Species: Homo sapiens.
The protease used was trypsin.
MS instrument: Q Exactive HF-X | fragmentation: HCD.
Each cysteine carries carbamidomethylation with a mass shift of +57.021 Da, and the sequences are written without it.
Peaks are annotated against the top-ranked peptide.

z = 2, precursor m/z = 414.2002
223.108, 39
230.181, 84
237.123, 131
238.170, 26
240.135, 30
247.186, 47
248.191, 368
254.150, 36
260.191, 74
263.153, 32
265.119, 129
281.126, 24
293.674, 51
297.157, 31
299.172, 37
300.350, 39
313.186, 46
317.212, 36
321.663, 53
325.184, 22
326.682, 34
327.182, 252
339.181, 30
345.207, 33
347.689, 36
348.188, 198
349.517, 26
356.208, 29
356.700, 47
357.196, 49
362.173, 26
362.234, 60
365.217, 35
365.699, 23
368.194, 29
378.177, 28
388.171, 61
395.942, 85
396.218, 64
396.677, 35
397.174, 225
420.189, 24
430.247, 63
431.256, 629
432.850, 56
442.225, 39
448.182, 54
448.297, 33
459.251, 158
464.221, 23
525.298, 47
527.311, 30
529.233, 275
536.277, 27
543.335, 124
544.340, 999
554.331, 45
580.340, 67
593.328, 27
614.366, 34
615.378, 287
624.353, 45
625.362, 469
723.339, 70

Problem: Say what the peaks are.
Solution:
- 248.191: y2
- 362.234: y3
- 529.233: y4
- 265.119: y4^2
- 321.663: y5^2
- 299.172: b3
- 230.181: y2-H2O
- 345.207: y3-NH3
- 431.256: y4-H3PO4
- 544.340: y5-H3PO4
- 615.378: y6-H3PO4
- 368.194: b4-H3PO4
- 365.217: precursor-H3PO4^2

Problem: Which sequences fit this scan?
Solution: NALS(+79.97)NPK(+4.03)
Match probability: 90%

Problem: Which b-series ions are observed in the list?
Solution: b3.

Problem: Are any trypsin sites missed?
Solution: It has none.